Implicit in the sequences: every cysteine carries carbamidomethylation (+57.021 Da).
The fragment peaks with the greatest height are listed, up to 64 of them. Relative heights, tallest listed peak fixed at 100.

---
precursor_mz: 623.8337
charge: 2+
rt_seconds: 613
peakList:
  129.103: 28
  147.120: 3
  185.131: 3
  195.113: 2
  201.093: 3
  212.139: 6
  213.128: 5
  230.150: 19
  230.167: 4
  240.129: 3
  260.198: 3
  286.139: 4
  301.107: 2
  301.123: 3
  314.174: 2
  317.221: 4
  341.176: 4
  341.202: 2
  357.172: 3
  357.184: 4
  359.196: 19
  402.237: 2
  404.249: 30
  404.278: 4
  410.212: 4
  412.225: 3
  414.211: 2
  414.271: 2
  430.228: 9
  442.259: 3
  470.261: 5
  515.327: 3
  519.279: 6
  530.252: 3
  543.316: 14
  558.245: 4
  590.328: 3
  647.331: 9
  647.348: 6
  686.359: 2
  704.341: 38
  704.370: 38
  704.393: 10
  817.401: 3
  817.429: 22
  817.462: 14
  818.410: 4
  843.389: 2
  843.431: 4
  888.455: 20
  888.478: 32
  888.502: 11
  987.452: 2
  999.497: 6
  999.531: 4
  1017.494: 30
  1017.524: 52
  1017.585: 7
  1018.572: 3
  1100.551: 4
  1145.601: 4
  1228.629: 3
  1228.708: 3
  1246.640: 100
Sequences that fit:
* TKEALGGADSGLK (99%)
PTMs: none
Chemical formula: C52H91N15O20
Monoisotopic mass: 1245.6565 Da
Mass error: -2.9 ppm
Intensity explained: 49%
Precursor neutral mass: 1245.653 Da
Marked peaks: 129.103 y1-H2O | 212.139 b2-H2O | 230.150 b2 | 260.198 y2 | 314.174 int(EAL) | 317.221 y3 | 341.176 b3-H2O | 359.196 b3 | 402.237 a4 | 404.249 y4 | 412.225 b4-H2O | 430.228 b4 | 519.279 y5 | 543.316 b5 | 647.331 y7 | 686.359 y8-H2O | 704.370 y8 | 817.429 y9 | 843.431 b9 | 888.478 y10 | 999.497 y11-H2O | 1017.524 y11 | 1100.551 b12 | 1145.601 y12

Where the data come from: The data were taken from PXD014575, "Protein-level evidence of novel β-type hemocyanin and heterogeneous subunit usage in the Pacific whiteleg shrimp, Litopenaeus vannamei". The sample was obtained from Penaeus vannamei. Sample conditions: material: hemolymph. Proteolysis was carried out with trypsin. MS used: TripleTOF 5600.